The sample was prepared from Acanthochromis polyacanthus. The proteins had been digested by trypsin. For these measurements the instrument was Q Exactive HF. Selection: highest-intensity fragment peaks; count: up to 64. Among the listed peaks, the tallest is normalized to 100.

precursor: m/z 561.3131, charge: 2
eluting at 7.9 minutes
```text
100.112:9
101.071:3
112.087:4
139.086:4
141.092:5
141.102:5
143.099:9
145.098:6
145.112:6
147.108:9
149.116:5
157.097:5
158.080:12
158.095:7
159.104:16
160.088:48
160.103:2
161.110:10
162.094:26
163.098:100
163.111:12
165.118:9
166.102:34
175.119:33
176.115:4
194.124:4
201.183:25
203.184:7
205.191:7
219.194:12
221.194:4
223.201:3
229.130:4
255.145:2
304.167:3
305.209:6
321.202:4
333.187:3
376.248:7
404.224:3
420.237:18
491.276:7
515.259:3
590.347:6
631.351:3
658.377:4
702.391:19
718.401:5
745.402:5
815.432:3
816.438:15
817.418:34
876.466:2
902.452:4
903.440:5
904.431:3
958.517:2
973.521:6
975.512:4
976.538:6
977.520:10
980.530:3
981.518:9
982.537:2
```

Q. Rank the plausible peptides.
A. [+304.2054]-DAVQSAAR
Assignment confidence: 0.99
Competing matches: none found

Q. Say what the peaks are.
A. 101.071 is Q immonium, 112.087 is R-NH3 immonium, 158.095 is y1-NH3, 175.119 is y1, 229.130 is y2-NH3, 404.224 is y4, 420.237 is b1, 491.276 is b2, 515.259 is y5-NH3, 590.347 is b3, 631.351 is y6, 702.391 is y7, 718.401 is b4, 876.466 is b6

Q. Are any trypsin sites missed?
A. None present.

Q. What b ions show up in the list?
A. b1, b2, b3, b4 and b6.

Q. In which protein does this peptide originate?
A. Aspartyl aminopeptidase (A0A3Q1FW35), residues 116 to 123; the same sequence is also encoded elsewhere (other genes: 3).